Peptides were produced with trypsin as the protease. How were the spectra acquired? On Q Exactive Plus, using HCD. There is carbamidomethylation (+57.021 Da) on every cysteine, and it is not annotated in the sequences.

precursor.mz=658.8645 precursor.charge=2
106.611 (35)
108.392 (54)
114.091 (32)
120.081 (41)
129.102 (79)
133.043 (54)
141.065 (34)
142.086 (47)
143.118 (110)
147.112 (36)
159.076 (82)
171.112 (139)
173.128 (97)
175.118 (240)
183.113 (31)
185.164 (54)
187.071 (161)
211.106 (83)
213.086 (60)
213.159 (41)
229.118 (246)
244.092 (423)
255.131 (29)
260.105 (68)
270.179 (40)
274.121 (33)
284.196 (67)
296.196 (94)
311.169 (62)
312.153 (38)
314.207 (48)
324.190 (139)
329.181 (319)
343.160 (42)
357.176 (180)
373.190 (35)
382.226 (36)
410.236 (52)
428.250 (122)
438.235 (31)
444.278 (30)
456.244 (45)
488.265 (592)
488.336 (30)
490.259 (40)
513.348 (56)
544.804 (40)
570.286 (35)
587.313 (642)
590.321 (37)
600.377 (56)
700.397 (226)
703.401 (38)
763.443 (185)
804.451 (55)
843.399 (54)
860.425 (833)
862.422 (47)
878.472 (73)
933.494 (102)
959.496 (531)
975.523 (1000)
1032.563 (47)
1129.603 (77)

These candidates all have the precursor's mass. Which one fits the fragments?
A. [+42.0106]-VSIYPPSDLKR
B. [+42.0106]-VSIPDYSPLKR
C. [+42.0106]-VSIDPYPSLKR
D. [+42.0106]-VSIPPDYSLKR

B, [+42.0106]-VSIPDYSPLKR.

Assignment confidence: almost certain, 99%
Fragment assignments: {"114.091": "a1", "142.086": "b1", "175.118": "y1", "211.106": "b2-H2O", "229.118": "b2", "314.207": "a3", "324.190": "b3-H2O", "382.226": "y6(2+)", "488.265": "y8(2+)", "513.348": "y4", "544.804": "y9(2+)", "600.377": "y5", "763.443": "y6", "878.472": "y7", "975.523": "y8"}
Probable second peptide in the scan: GEGLVCLPSLDR, charge 2, m/z 658.34; its peaks: b2 187.071, b3 244.092, b4 357.176, b5 456.244, y4 490.259, y5 587.313, y6 700.397, y7 860.425, y8 959.496, y10 1129.603